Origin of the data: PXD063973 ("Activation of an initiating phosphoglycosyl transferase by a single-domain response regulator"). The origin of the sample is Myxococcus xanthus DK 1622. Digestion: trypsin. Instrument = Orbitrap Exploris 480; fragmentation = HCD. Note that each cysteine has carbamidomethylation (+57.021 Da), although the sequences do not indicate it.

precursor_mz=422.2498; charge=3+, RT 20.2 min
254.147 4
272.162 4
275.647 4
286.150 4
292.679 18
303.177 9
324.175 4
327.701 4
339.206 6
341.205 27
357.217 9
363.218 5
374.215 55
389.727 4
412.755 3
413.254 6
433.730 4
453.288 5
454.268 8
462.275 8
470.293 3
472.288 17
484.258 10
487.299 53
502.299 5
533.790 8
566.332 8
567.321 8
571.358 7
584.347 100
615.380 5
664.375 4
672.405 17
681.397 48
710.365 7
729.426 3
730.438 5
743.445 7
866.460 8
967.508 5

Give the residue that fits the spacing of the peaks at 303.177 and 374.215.
That is a gap of 71.038, so it matches alanine (A) (residue mass 71.037).

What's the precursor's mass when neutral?
Using (m/z − 1.00728) × 3, the mass is 1263.728 Da.

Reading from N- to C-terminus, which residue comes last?
It is arginine (R).

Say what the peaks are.
303.177 [y2 +QR] | 374.215 [y3 +A] | 487.299 [y4 +L] | 584.347 [b5] | 292.679 [b5++] | 681.397 [b6 +P] | 341.205 [b6++] | 389.727 [b7++ +P] | 286.150 [y2-NH3] | 339.206 [b3-NH3] | 566.332 [b5-H2O] | 567.321 [b5-NH3] | 664.375 [b6-NH3] | 357.217 [int(KLD)] | 454.268 [int(KLDP)]

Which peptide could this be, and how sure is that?
NLKLDPPLAQR (confident, 99%)

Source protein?
General secretion pathway protein A (MXAN_5765, Q1D0C1), residues 175 to 185.

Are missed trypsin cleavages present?
1 left uncut: after K3.

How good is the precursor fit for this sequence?
Theory gives m/z 422.2506; the error is then -1.9 ppm.

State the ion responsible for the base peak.
The peak at m/z 584.347 belongs to b5, i.e. the first 5 residues (NLKLD), charge 1+.